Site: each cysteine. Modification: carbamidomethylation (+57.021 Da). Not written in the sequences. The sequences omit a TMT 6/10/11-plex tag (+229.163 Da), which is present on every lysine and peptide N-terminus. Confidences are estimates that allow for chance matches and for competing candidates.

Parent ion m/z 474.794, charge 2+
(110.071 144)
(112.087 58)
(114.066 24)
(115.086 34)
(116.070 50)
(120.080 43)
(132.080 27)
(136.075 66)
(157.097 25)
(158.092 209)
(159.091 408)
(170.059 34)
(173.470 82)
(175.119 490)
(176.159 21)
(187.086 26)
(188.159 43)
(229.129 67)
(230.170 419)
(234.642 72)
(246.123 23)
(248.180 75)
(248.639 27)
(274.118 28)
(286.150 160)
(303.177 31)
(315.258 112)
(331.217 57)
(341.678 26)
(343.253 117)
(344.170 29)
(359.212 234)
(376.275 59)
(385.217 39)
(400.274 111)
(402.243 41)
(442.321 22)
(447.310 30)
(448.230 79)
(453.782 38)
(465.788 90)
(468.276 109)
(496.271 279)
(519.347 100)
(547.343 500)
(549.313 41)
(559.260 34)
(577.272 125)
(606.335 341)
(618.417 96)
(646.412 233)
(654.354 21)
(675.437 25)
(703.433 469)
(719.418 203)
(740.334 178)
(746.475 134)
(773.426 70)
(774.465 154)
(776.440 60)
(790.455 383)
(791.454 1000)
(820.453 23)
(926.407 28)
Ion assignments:
112.087,imm R-NH3
120.080,imm F
158.092,y(1)-NH3
175.119,y(1)
229.129,y(2)-NH3
230.170,intact tag
286.150,y(3)-NH3
303.177,y(3)
315.258,a(1)
343.253,b(1)
385.217,y(4)-NH3
400.274,b(2)
402.243,y(4)
465.788,precursor-H2O²⁺
519.347,a(3)
547.343,b(3)
549.313,y(5)
606.335,y(6)
618.417,a(4)
646.412,b(4)
675.437,a(5)
703.433,b(5)
746.475,a(6)
774.465,b(6)
Matches:
* LGFVGAR 0.99
Modified residues: only the fixed ones; Chemical formula: C41[13C]4H74N11[15N]O10; Monoisotopic mass: 947.5755 Da; Share of listed intensity explained: 49%; Cleavages seen: 6 of 6; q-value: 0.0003; Protein match: Threonine dehydratase (CTHT_0048140, G0SAX5); Protein positions: 388-394; Neutral mass: 947.573 Da

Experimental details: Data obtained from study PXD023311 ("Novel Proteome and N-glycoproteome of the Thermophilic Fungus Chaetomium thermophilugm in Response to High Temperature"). Sample organism: Thermochaetoides thermophila. Conditions of this sample: strain: CGMCC 3.17990; material: mycelium; medium: CCM medium; time: 3 days growth; temperature: 30, 50 and 55 °C mixed in one TMT set; fraction: 18. Cleavage enzyme: trypsin. Precursors were fragmented using HCD; instrument: Q Exactive Plus.